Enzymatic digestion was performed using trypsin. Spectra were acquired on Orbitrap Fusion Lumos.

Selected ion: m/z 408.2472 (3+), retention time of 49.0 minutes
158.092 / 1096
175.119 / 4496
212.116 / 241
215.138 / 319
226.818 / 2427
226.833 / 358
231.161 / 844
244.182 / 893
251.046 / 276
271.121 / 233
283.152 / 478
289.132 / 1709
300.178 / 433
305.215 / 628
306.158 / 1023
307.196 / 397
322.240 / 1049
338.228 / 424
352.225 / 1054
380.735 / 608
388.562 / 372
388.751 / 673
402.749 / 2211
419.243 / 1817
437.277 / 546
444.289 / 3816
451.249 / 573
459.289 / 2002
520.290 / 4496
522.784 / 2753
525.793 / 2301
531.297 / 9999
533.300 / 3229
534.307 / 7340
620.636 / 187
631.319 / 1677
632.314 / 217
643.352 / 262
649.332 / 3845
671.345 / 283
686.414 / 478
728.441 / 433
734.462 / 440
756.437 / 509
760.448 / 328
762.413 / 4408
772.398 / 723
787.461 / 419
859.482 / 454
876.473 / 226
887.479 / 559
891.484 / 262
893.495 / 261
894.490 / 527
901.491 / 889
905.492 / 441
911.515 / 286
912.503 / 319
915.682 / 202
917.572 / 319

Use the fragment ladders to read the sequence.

The precursor appears at m/z 408.2472 with charge 3+; its neutral mass is 1221.720 Da.

y ions, from the C-terminus, starting at water plus a proton (19.018):
y1 175.119: +156.101 = R
y2 306.158: +131.039 = M
y3 419.243: +113.085 = L/I
y4 520.290: +101.047 = T
y5 649.332: +129.042 = E
y6 762.413: +113.081 = L/I
The last y ion falls 460.31 short of MH+, which corresponds to R with the terminal +304.21

The spectrum matches [TMTpro]-RIETLMR, whose calculated mass is 1221.719 Da. The ladders do not distinguish L from I.

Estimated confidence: 99%
Marked peaks:
175.119 y1 +R
306.158 y2 +M
419.243 y3 +L
520.290 y4 +T
649.332 y5 +E
762.413 y6 +I
231.161 b1^2 +[TMTpro]-R
352.225 b3^2 +IE
402.749 b4^2 +T
917.572 b5 +L
459.289 b5^2
158.092 y1-17
289.132 y2-17
631.319 y5-18
686.414 b3-17
787.461 b4-17
215.138 internal TL
305.215 tag ion